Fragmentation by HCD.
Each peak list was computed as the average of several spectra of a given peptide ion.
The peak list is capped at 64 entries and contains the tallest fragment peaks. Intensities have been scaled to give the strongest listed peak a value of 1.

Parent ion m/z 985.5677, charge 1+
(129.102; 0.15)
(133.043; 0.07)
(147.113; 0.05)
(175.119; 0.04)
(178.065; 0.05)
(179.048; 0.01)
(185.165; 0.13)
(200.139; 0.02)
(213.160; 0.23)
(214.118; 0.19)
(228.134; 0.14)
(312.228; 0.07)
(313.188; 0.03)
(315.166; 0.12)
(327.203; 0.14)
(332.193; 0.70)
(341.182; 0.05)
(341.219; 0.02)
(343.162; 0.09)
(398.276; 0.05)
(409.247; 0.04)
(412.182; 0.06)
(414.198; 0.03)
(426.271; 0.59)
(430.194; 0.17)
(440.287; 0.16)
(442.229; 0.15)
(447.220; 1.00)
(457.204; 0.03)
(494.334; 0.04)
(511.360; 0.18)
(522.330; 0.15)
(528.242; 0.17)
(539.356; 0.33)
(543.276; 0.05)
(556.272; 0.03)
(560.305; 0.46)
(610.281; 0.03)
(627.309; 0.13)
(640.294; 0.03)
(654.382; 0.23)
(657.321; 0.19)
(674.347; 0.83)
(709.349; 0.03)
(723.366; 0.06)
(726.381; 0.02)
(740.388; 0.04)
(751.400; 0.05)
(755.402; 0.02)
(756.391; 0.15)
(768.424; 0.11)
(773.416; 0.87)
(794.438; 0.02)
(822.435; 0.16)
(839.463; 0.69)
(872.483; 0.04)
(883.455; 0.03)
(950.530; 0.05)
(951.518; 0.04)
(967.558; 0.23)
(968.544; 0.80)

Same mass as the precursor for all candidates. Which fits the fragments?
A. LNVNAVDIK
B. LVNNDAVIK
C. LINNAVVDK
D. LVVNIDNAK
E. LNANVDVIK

D fits best.

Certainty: confident
Fragment annotation: 129.102 y1-H2O, 147.113 y1, 185.165 a2, 200.139 y2-H2O, 213.160 b2, 214.118 VN internal, 228.134 NI internal, 312.228 b3, 313.188 VVN internal, 327.203 VNI internal, 332.193 y3, 343.162 NID internal, 398.276 a4, 409.247 b4-NH3, 414.198 IDNA internal, 426.271 b4, 430.194 y4-NH3, 442.229 VNID internal, 447.220 y4, 457.204 NIDN internal, 511.360 a5, 522.330 b5-NH3, 539.356 b5, 543.276 y5-NH3, 560.305 y5, 654.382 b6, 657.321 y6-NH3, 674.347 y6, 751.400 b7-NH3, 755.402 y7-H2O, 756.391 y7-NH3, 768.424 b7, 773.416 y7, 822.435 b8-NH3, 839.463 b8, 872.483 y8, 967.558 parent-H2O, 968.544 parent-NH3